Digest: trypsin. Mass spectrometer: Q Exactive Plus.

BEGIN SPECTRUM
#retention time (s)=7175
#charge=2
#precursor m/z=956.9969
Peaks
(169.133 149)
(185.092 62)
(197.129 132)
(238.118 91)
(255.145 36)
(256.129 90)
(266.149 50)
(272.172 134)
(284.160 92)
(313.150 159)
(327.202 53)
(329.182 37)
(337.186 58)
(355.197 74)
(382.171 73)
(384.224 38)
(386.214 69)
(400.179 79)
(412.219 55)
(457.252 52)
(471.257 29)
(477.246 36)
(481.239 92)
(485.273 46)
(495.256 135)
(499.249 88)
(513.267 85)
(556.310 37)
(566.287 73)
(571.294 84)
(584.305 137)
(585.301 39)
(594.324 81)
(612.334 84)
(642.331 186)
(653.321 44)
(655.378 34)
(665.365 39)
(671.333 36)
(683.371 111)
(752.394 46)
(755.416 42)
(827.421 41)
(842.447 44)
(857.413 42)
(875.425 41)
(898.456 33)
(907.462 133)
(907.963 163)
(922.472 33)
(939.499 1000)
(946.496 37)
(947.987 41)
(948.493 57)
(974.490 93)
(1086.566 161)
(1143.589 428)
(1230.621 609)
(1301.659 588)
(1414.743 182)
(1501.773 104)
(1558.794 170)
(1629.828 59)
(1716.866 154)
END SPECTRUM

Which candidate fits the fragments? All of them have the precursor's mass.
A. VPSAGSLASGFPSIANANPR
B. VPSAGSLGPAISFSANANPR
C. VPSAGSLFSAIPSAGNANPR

A.

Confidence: 99%
What each peak is:
m/z 169.133: a2
m/z 185.092: int. PS
m/z 197.129: b2
m/z 238.118: int. PSA-H2O
m/z 255.145: y2-NH3
m/z 256.129: int. PSA
m/z 266.149: b3-H2O
m/z 272.172: y2
m/z 284.160: b3
m/z 313.150: int. PSAG
m/z 327.202: a4
m/z 329.182: int. AGSL
m/z 337.186: b4-H2O
m/z 355.197: b4
m/z 384.224: a5
m/z 386.214: y3
m/z 400.179: int. PSAGS
m/z 412.219: b5
m/z 457.252: y4
m/z 471.257: a6
m/z 481.239: b6-H2O
m/z 499.249: b6
m/z 513.267: int. PSAGSL
m/z 571.294: y5
m/z 594.324: b7-H2O
m/z 612.334: b7
m/z 642.331: y6
m/z 655.378: a8
m/z 665.365: b8-H2O
m/z 683.371: b8
m/z 752.394: b9-H2O
m/z 755.416: y7
m/z 827.421: b10
m/z 842.447: y8
m/z 898.456: y19-H2O²⁺
m/z 907.462: y19²⁺
m/z 907.963: y19²⁺ isotope
m/z 922.472: y9-NH3
m/z 939.499: y9
m/z 946.496: a11
m/z 947.987: prec-H2O²⁺
m/z 948.493: prec-H2O²⁺ isotope
m/z 974.490: b11
m/z 1086.566: y10
m/z 1143.589: y11
m/z 1230.621: y12
m/z 1301.659: y13
m/z 1414.743: y14
m/z 1501.773: y15
m/z 1558.794: y16
m/z 1629.828: y17
m/z 1716.866: y18